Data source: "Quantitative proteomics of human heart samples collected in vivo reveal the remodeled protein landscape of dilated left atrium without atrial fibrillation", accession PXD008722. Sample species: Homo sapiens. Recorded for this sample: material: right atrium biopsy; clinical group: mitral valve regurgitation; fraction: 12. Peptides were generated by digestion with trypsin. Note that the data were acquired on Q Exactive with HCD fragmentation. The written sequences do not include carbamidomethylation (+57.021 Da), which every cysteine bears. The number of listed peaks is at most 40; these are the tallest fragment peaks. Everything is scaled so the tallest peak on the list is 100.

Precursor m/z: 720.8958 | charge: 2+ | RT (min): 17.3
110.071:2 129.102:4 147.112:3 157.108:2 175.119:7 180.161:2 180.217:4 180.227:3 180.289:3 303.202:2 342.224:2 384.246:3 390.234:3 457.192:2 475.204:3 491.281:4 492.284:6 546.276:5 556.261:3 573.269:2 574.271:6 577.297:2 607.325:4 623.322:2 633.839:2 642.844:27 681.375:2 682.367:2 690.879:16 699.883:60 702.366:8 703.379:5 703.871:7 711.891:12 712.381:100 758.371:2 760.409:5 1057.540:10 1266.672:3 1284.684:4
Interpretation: RARPAEVGGMQLR [confident, 99%]
Modified residues: none
Precursor error: -0.6 ppm
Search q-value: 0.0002
Source protein: Deoxyuridine 5'-triphosphate nucleotidohydrolase, mitochondrial (DUT, P33316)
Protein positions: 103-115
Fragment assignments: 157.108: y1-18, 175.119: y1, 384.246: b3, 577.297: b11(2+), 607.325: y11(2+), 633.839: b12(2+), 642.844: y12(2+), 681.375: b6, 711.891: parent-18(2+), 712.381: parent-17(2+), 760.409: y7, 1057.540: y10, 1266.672: b12, 1284.684: y12